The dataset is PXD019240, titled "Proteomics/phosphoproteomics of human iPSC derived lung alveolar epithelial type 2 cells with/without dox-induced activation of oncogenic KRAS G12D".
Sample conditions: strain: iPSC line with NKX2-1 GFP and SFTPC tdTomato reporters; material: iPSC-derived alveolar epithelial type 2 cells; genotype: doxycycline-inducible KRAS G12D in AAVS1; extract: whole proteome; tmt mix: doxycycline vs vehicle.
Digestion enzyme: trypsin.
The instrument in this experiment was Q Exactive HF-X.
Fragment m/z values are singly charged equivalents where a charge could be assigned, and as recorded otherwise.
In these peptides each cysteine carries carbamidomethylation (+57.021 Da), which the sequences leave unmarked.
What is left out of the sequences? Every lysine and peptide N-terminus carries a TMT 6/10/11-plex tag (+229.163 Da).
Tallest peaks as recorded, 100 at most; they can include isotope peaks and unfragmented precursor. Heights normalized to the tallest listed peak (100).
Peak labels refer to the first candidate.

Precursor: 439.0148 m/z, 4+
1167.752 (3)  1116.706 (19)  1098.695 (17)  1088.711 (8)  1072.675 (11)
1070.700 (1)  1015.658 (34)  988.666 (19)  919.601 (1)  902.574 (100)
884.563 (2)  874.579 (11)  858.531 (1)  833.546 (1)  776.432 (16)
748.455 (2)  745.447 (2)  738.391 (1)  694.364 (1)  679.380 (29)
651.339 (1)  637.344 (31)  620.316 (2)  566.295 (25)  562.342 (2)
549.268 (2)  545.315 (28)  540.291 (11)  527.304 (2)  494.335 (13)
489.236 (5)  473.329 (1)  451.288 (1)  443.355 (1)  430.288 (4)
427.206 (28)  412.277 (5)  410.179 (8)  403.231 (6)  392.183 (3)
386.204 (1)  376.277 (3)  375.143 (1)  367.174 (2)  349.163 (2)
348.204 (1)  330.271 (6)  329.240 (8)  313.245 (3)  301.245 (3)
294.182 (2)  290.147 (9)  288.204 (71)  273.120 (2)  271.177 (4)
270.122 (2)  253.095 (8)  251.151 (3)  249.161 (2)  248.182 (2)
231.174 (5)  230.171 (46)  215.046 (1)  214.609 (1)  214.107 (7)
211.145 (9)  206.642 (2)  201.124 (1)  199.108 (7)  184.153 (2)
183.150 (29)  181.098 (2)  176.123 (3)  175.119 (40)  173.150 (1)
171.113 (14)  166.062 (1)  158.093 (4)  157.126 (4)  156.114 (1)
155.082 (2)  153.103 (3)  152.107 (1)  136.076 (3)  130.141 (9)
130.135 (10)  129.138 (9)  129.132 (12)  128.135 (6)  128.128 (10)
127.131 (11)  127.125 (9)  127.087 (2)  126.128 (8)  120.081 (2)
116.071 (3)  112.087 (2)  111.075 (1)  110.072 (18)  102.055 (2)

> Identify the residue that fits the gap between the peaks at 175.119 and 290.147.
The residue mass of aspartate (D) is 115.027, which matches the gap of 115.028.

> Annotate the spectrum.
175.119,y1+ +R
290.147,y2+ +D
427.206,y3+ +H
214.107,y3++
540.291,y4+ +I
637.344,y5+ +P
738.391,y6+ +T
329.240,b1+ +V
430.288,b2+ +T
545.315,b3+ +D
902.574,b4+ +K
1015.658,b5+ +L
1116.706,b6+ +T
158.093,y1-NH3+
273.120,y2-NH3+
410.179,y3-NH3+
620.316,y5-NH3+
412.277,b2-H2O+
527.304,b3-H2O+
884.563,b4-H2O+
1098.695,b6-H2O+
301.245,a1+
874.579,a4+
1088.711,a6+
171.113,int. TP-CO
181.098,int. TP-H2O
183.150,int. PI-CO
199.108,int. TP
211.145,int. PI
251.151,int. IH
253.095,int. HD
348.204,int. PIH
110.072,immonium H
112.087,immonium R-NH3
230.171,intact tag
126.128,reporter
127.125,reporter
127.131,reporter
128.128,reporter
128.135,reporter
129.132,reporter
129.138,reporter
130.135,reporter
130.141,reporter
111.075,immonium H isotope
176.123,y1+ isotope
184.153,int. PI-CO isotope
214.609,y3++ isotope
231.174,intact tag isotope

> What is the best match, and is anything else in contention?
VTDKLTPIHDR
ID confidence: 99%

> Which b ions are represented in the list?
b1, b2, b3, b4, b5 and b6.